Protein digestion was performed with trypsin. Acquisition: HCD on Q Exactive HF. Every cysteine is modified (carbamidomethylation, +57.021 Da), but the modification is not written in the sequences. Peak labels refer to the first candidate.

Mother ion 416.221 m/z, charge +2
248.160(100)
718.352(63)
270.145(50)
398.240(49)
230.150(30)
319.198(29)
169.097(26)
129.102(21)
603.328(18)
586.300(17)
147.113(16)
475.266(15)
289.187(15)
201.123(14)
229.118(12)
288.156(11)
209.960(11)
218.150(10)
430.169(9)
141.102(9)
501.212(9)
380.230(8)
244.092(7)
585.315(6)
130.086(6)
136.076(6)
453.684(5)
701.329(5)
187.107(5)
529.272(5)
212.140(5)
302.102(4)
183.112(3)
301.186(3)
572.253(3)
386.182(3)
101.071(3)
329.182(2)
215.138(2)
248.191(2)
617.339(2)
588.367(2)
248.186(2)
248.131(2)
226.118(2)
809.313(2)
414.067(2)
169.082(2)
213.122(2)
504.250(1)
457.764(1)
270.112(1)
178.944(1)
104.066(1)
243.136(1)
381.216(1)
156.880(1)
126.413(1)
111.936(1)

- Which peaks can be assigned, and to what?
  {"y6": 718.352, "y1-H2O": 129.102, "y5": 603.328, "y5-NH3": 586.300, "y1": 147.113, "y4": 475.266, "y3": 289.187, "a2": 201.123, "b2": 229.118, "y2": 218.150, "internal DQW": 430.169, "internal DQWA": 501.212, "y1-NH3": 130.086, "y6-NH3": 701.329, "internal QWA": 386.182, "immonium Q": 101.071, "a3": 329.182}

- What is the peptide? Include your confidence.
  1. IDQWAAK [0.99]

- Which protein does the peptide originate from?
  dextransucrase (BSQ49_11535, A0A3S6QRM1, Liquorilactobacillus hordei), residues 1004 to 1010.

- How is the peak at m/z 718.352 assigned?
  The ion at m/z 718.352 is y6, corresponding to the last 6 residues (DQWAAK), charge 1+.

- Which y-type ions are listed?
  y1, y2, y3, y4, y5 and y6.

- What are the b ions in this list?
  b2.